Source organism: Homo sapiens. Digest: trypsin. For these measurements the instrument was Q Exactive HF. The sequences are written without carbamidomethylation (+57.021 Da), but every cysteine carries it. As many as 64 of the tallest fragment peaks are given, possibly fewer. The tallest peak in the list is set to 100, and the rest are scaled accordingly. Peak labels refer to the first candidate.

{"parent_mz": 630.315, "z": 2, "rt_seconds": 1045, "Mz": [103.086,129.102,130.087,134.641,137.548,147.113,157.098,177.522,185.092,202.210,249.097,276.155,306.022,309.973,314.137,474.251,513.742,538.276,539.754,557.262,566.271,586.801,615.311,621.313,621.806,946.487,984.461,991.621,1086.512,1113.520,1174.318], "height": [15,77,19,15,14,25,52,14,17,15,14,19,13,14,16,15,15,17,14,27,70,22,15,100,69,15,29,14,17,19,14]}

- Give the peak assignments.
  147.113 y1 | 276.155 y2 | 946.487 y8 | 538.276 y9++ | 586.801 y10++ | 185.092 b2 | 314.137 b3 | 1113.520 b10 | 557.262 b10++ | 129.102 y1-H2O | 130.087 y1-NH3 | 157.098 a2 | 621.313 precursor-H2O++ | 621.806 precursor-NH3++

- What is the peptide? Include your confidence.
    SPEERKEGAEK (prob. 99%)

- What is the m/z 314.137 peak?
  You are looking at b3 at m/z 314.137, which corresponds to the first 3 residues (SPE), charge 1+.

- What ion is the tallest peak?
  m/z 621.313 = precursor-H2O++; the whole peptide after loss of water.

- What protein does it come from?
  Exocyst complex component 3 (EXOC3, O60645), residues 619 to 629.